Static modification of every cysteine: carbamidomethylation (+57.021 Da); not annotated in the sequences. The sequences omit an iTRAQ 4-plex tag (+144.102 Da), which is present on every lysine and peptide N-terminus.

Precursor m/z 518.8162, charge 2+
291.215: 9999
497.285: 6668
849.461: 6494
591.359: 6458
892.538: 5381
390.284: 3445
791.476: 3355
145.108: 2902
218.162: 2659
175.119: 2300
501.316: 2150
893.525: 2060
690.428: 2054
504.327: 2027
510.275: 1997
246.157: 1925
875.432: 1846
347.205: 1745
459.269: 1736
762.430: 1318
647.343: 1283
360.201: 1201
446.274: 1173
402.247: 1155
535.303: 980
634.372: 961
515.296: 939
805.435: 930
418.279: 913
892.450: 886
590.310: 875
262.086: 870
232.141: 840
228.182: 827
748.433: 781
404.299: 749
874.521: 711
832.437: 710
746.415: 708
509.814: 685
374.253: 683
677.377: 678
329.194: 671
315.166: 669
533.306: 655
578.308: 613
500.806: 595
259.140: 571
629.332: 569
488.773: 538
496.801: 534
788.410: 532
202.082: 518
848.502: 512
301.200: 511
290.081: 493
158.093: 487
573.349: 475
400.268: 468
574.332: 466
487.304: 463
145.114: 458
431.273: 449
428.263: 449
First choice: TTVSNVK [99%]
Modifications: only the fixed ones
Molecular formula: C39[13C]6H81N11[15N]2O14
Theoretical neutral mass: 1035.6168 Da
Error: +1.0 ppm
Explained intensity: 47%
Backbone bonds with an ion: 6 of 6
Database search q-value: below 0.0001
Protein's organism: Mus musculus
Neutral mass: 1035.618 Da
Marked peaks:
y1 291.215
y4 591.359
y2 390.284
y6 791.476
whole tag 145.108
a1 218.162
y5 690.428
y3 504.327
b1 246.157
b2 347.205
b5 647.343
b3 446.274
b4-H2O 515.296
a3 418.279
b6 746.415
precursor-H2O²⁺ 509.814
b2-H2O 329.194
b4 533.306
b5-H2O 629.332
internal SN 202.082
y4-H2O 573.349
y4-NH3 574.332
y3-NH3 487.304
b3-H2O 428.263

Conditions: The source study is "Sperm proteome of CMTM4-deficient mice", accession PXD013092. Species sampled: Mus musculus. Experimental condition: material: sperm; itraq mix: Cmtm4 knockout and wild type. The proteins underwent trypsin digestion. Tandem mass spectra were obtained on Q Exactive.